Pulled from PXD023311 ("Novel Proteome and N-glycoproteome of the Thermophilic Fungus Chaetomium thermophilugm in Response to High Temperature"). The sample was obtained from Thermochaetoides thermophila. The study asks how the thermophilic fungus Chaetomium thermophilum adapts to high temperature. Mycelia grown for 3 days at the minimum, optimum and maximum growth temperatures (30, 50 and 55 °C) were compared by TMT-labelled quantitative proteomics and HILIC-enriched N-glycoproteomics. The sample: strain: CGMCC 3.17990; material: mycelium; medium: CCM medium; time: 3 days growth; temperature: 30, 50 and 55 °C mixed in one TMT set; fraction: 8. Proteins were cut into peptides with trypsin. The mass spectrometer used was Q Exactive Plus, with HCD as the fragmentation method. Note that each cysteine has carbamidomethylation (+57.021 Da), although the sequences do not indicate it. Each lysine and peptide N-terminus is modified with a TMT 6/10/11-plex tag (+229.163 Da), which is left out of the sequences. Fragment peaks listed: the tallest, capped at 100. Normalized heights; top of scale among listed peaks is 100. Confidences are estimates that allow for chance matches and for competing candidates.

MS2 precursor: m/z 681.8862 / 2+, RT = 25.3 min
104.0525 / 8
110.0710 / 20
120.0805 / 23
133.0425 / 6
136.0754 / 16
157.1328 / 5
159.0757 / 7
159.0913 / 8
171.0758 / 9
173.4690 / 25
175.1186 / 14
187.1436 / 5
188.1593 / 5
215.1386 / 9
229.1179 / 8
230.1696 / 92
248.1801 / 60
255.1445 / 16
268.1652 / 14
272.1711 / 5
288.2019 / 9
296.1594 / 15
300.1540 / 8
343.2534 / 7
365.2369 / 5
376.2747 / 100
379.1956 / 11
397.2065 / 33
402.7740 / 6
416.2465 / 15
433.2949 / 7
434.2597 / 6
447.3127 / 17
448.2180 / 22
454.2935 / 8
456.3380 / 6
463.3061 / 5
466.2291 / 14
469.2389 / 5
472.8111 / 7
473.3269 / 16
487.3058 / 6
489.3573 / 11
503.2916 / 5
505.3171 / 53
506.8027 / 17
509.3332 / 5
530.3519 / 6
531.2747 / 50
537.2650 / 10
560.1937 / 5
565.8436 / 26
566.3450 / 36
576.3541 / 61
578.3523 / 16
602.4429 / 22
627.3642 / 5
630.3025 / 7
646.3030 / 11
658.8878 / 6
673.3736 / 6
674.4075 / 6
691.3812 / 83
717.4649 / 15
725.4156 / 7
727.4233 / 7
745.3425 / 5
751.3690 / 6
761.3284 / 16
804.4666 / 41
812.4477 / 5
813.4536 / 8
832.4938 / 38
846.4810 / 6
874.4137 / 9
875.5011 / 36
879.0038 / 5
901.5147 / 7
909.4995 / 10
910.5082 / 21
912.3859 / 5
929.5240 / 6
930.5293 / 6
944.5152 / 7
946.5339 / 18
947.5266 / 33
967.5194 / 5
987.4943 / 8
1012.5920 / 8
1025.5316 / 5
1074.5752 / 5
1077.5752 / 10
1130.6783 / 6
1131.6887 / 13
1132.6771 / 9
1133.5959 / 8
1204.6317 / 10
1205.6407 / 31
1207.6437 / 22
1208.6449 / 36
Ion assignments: 376.2747 (y1), 489.3573 (y2), 602.4429 (y3), 717.4649 (y4), 832.4938 (y5), 947.5266 (y6), 416.2465 (b1), 531.2747 (b2), 646.3030 (b3), 761.3284 (b4), 874.4137 (b5), 987.4943 (b6), 673.3736 (precursor-NH3^2+), 159.0913 (Imm-W), 230.1696 (cleaved tag)
Best match: WN(deam)DDIIK [0.99]
Modified residues: deamidation on N2 | Calculated mass: 1361.7597 Da | Bonds covered: 6 of 6 | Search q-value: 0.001 | From protein: 6,7-dimethyl-8-ribityllumazine synthase (CTHT_0010210, G0S0J2) | Residues: 25-31 | Organism: Chaetomium thermophilum | Order taken from the database: none